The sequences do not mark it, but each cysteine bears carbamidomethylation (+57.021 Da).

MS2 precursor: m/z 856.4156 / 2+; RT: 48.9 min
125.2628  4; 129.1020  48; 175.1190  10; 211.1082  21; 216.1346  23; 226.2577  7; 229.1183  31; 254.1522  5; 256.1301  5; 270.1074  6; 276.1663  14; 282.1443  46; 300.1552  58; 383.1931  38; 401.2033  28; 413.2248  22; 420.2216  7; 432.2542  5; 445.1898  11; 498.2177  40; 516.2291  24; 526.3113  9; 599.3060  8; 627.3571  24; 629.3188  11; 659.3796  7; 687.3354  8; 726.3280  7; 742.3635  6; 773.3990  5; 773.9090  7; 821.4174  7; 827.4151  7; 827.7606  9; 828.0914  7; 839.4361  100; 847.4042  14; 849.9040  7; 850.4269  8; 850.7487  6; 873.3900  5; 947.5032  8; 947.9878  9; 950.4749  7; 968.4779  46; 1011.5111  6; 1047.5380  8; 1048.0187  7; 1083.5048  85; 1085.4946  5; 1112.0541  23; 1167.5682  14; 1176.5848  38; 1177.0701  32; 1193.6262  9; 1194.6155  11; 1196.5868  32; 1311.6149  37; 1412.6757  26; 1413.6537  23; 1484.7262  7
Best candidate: [Formyl]-VTATDLDEPDTLHTR
Confidence: 90%
Intensity explained: 65% | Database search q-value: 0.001 | Protein: Desmocollin-1 (DSC1, Q08554) | Protein positions: 264-278 | Observed mass: 1710.817 Da | Residues whose order the peaks leave open: V1-T2, P9-D10
Assigned peaks: {"y1": 175.1190, "b2-H2O": 211.1082, "b2": 229.1183, "y2": 276.1663, "b3-H2O": 282.1443, "b3": 300.1552, "b4-H2O": 383.1931, "b4": 401.2033, "y3": 413.2248, "y7++": 420.2216, "TDLD internal": 445.1898, "b5-H2O": 498.2177, "b5": 516.2291, "y4": 526.3113, "y5": 627.3571, "b6": 629.3188, "b7-H2O": 726.3280, "y7": 839.4361, "parent-H2O++": 847.4042, "b8": 873.3900, "y8-H2O": 950.4749, "y8": 968.4779, "y9": 1083.5048, "y10": 1196.5868, "y11": 1311.6149, "y12": 1412.6757}

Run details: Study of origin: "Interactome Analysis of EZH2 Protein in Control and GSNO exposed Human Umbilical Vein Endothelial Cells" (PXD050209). Material from Homo sapiens was analysed. Protein cleavage by trypsin. For these measurements the instrument was Orbitrap Exploris 240 and fragmentation was done by HCD.